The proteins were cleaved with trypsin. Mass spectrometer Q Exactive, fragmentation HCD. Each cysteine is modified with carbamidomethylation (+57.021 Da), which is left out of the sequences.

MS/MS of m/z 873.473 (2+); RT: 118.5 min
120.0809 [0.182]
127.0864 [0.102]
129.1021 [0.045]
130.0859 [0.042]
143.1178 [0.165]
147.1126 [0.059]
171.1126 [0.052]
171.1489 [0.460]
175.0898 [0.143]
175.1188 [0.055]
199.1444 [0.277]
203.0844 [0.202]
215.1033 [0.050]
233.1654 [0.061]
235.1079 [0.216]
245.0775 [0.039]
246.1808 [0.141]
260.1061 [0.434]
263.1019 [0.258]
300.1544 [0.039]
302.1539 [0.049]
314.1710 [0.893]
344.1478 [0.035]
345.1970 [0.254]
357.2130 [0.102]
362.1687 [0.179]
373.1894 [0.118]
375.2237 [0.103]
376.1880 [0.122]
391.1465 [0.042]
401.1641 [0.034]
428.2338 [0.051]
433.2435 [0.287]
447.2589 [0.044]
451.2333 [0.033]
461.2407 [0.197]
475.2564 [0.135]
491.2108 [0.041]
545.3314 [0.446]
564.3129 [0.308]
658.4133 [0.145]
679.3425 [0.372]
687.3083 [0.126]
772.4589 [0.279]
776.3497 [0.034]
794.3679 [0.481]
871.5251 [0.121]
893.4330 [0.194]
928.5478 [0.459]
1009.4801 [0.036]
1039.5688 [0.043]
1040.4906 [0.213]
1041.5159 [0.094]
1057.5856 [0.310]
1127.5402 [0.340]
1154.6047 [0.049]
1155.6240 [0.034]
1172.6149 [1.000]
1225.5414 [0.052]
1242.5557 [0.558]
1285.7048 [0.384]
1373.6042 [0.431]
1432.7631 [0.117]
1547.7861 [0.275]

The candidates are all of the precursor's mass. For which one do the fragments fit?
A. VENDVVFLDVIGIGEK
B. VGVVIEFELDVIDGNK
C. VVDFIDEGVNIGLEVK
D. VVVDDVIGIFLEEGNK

Choice C (VVDFIDEGVNIGLEVK). b and y ion matches: 1 for A, 1 for B, 16 for C and 5 for D.

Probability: 99%
Assigned peaks: 147.1126 [y(1)+]; 246.1808 [y(2)+]; 375.2237 [y(3)+]; 545.3314 [y(5)+]; 658.4133 [y(6)+]; 772.4589 [y(7)+]; 871.5251 [y(8)+]; 928.5478 [y(9)+]; 1057.5856 [y(10)+]; 1172.6149 [y(11)+]; 1285.7048 [y(12)+]; 1432.7631 [y(13)+]; 1547.7861 [y(14)+]; 199.1444 [b(2)+]; 314.1710 [b(3)+]; 461.2407 [b(4)+]; 129.1021 [y(1)-H2O+]; 130.0859 [y(1)-NH3+]; 357.2130 [y(3)-H2O+]; 1039.5688 [y(10)-H2O+]; 1154.6047 [y(11)-H2O+]; 171.1489 [a(2)+]; 433.2435 [a(4)+]; 143.1178 [IG-CO internal]; 171.1126 [IG internal]; 215.1033 [VD internal]; 235.1079 [DF-CO internal]; 245.0775 [DE internal]; 263.1019 [DF internal]; 300.1544 [GLE internal]; 362.1687 [VDF internal]; 376.1880 [DFI internal]; 401.1641 [DEGV internal]; 475.2564 [VDFI internal]; 491.2108 [DFID internal]; 120.0809 [imm(F)]